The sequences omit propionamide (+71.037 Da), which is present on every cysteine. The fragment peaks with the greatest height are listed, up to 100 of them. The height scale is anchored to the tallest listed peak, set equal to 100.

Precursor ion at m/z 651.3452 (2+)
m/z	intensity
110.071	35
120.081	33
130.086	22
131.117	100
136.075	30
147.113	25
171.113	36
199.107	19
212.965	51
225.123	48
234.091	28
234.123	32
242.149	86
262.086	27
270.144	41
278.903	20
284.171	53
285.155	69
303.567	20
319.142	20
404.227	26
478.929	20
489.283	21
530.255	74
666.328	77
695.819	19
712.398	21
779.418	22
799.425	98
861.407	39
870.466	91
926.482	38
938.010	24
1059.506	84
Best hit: LGNFASLSDLHK (99%)
Mods: none
Chemical formula: C58H92N16O18
Precursor error: -1.3 ppm
Share of listed intensity explained: 35%
Cleavages seen: 7 of 11
Source protein: Acyl-coenzyme A diphosphatase NUDT19 (NUDT19, A0A3Q1M899)
Residues: 267-278
Observed mass: 1300.676 Da
Order not fixed by the main ion series: L1-G2, L7-L10
Fragment assignments: 799.425 [y7]; 870.466 [y8]; 285.155 [b3]; 284.171 [y2]; 171.113 [b2]; 110.071 [imm H]; 120.081 [imm F]; 147.113 [y1]; 130.086 [y1-NH3]; 712.398 [y6]; 319.142 [internal GNF]

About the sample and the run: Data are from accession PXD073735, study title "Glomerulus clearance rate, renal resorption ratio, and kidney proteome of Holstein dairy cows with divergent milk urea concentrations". Source organism: Bos taurus. Sample conditions: strain: German Holstein; material: kidney cortex and medulla; medium: total mixed ration, 15% crude protein. Proteolytic enzyme: trypsin. Spectrometer: Q Exactive HF.